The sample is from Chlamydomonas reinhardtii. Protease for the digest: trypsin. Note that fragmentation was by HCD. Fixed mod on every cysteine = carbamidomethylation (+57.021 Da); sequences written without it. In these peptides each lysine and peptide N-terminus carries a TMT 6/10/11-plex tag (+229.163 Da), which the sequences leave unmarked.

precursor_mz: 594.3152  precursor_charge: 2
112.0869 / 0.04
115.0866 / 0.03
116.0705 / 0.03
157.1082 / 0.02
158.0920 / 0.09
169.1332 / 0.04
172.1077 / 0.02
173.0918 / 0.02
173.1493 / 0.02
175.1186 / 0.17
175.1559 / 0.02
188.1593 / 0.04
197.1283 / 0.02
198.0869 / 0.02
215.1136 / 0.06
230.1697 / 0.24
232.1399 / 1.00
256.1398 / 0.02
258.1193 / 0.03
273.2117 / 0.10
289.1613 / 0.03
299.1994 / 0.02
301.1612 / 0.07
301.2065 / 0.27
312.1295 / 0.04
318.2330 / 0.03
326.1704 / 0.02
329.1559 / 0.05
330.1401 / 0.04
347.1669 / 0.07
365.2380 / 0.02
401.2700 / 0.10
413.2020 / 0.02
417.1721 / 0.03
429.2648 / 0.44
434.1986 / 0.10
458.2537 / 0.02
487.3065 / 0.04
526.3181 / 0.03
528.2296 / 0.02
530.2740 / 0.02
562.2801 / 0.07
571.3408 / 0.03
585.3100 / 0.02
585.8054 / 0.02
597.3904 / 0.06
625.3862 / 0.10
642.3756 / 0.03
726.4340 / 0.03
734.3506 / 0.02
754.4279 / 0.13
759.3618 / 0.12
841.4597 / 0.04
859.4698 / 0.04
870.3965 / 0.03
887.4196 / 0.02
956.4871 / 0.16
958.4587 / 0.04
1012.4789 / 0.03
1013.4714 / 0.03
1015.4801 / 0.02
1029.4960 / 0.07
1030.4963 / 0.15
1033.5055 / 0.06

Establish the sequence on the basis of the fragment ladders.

Precursor neutral mass is 1186.616 Da (m/z 594.3152, charge state 2+).

The y series goes from the C-terminus, and its starting value is water plus a proton (19.018):
y1 175.1186: +156.1008 = R
y2 232.1399: +57.0213 = G
y3 347.1669: +115.0270 = a gap consistent with D
y4 434.1986: +87.0317 = S
y? 759.3618: +325.1632 = an unassigned stretch
y? 887.4196: +128.0578 = Q
From the end of the y ladder to the whole peptide (MH+): 300.20 = A with the terminal +229.16

b series, read from the N-terminus, beginning at a proton (1.007):
b1 301.2065: +300.1992 = A with the terminal +229.16
b2 429.2648: +128.0583 = Q
b3 526.3181: +97.0533 = P
b4 625.3862: +99.0681 = V
b5 754.4279: +129.0417 = E
b6 841.4597: +87.0318 = S
b7 956.4871: +115.0274 = a gap consistent with D
From the last b ion up to MH+ less water: 213.13 = a gap consistent with G + R, or N + V

Sequence with mass gaps: AQPVES[115.0274]GR.

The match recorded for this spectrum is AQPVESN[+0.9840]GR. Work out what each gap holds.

115.0274 = N[+0.9840] (calculated 115.027)
Its calculated mass is 1186.615 Da, and the precursor gives 1186.616.

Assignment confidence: near certain, 99%
Ions assigned: y2 = 232.1399, b2 = 429.2648, b1 = 301.2065, intact tag = 230.1697, y1 = 175.1186, b7 = 956.4871, b5 = 754.4279, y7 = 759.3618, y4 = 434.1986, b4 = 625.3862, a2 = 401.2700, a1 = 273.2117, y1-NH3 = 158.0920, y3 = 347.1669, y2-NH3 = 215.1136, a4 = 597.3904, y3-H2O = 329.1559, b6 = 841.4597, immonium R-NH3 = 112.0869, y3-NH3 = 330.1401, int PV-CO = 169.1332, b3 = 526.3181, y8-NH3 = 870.3965, y4-NH3 = 417.1721, a5 = 726.4340, precursor-NH3^2 = 585.8054, int PVESN[+0.9840] = 528.2296, int PVE = 326.1704, precursor-H2O^2 = 585.3100, y8 = 887.4196, int PV = 197.1283, y1-H2O = 157.1082, int PVES = 413.2020